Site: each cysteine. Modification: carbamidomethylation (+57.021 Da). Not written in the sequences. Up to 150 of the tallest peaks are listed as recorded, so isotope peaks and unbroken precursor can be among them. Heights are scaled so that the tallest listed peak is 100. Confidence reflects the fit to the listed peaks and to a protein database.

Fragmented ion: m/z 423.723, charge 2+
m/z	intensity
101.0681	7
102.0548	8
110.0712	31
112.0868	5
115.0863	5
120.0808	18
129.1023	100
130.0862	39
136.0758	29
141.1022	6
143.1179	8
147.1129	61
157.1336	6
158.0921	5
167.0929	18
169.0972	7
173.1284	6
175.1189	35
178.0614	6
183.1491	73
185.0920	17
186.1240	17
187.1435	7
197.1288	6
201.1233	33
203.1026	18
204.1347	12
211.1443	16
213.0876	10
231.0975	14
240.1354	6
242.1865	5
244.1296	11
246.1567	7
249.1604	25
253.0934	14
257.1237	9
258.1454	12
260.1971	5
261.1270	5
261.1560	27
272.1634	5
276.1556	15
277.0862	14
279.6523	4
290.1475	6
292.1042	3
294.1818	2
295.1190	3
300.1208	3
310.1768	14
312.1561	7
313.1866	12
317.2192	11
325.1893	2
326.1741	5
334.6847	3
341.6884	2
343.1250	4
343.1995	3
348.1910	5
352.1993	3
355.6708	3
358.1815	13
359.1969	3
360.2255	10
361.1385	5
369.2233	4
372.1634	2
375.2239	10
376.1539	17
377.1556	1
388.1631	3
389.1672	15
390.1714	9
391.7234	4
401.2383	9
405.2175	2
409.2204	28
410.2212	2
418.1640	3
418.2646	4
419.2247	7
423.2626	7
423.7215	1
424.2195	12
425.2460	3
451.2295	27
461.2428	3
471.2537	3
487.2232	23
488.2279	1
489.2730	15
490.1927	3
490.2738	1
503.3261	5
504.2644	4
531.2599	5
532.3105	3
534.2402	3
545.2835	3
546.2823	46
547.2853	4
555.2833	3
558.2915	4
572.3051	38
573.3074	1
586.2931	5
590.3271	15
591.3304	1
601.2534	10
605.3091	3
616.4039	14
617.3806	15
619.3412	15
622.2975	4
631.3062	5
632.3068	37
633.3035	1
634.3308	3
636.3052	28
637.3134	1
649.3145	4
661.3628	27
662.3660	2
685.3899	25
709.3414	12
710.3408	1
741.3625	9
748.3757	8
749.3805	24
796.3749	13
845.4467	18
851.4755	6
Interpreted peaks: y1 147.1129, y2 261.1560, y3 360.2255, y4 489.2730, y5 636.3052, y6 749.3805, b2 211.1443, b3 358.1815, b4 487.2232, b5 586.2931, y1-H2O 129.1023, y1-NH3 130.0862, y2-NH3 244.1296, y3-NH3 343.1995, y4-H2O 471.2537, y5-CH4SO 572.3051, y6-CH4SO 685.3899, b3-CH4SO 294.1818, a2 183.1491, prec-CH4SO^2 391.7234, prec^2 423.7215, int M(+15.99)EV 376.1539, int IM(+15.99)E 390.1714, Imm-E 102.0548, int M(+15.99)EV 13C 377.1556, b4 13C 488.2279, y4 13C 490.2738, y5-CH4SO 13C 573.3074, y5 13C 637.3134
Candidate: PIM(+15.99)EVNK, confident
Calculated mass: 845.4317 Da; Explained intensity: 36%; Bonds covered: 6 of 6; Stretches of unproven order: none

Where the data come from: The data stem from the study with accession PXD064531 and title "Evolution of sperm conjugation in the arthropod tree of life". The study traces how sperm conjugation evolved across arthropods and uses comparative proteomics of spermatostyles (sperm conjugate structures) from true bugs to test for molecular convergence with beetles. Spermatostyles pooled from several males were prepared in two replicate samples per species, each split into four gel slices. The sample: organism: Cuerna striata; material: spermatostyles (pooled from several males); extract: SDS-PAGE gel slice, in-gel tryptic digest; fraction: gel slice 3. The peptides result from digestion with trypsin. Instrument = Orbitrap Fusion Lumos.